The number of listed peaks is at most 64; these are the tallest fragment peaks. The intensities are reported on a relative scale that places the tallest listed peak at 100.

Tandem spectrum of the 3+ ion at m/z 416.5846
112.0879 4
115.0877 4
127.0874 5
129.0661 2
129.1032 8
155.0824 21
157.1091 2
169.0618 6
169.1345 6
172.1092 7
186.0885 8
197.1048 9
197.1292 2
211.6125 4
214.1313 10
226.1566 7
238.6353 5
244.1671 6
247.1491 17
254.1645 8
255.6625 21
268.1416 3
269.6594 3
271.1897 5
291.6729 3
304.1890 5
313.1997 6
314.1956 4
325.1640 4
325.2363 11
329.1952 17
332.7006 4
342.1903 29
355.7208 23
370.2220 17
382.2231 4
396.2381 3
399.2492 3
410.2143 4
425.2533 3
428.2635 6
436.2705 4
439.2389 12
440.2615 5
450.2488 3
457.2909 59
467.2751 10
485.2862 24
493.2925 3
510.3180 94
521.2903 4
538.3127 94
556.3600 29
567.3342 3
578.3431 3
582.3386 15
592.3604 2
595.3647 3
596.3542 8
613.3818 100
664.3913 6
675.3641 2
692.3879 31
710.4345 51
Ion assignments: R-NH3 immonium (112.0879), PG-CO internal (127.0874), y1-H2O (129.1032), PG internal (155.0824), b2-NH3 (169.0618), PV-CO internal (169.1345), b2 (186.0885), PV internal (197.1292), b4-NH3²⁺ (211.6125), GR internal (214.1313), y2-H2O (226.1566), y2 (244.1671), RP internal (254.1645), b5²⁺ (269.6594), VGR internal (313.1997), a3 (314.1956), b3-NH3 (325.1640), b3 (342.1903), y7²⁺ (355.7208), GVGR internal (370.2220), QRP internal (382.2231), b4 (439.2389), y4-NH3 (440.2615), y4 (457.2909), PGVGR internal (467.2751), a5 (510.3180), b5-NH3 (521.2903), b5 (538.3127), y5 (556.3600), y6-NH3 (596.3542), y6 (613.3818), a7 (664.3913), b7-NH3 (675.3641), b7 (692.3879), y7 (710.4345)
Candidate: GQRPVPGVGRPK
Confidence in the match: 99%
Competing matches: n/a
Calculated mass: 1246.7258 Da | Precursor mass error: +4.9 ppm | Precursor neutral mass: 1246.732 Da | Order not shown by the fragments: G1-Q2, G9-R10, P11-K12

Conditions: Organism(s): Homo sapiens. Fragmentation by HCD.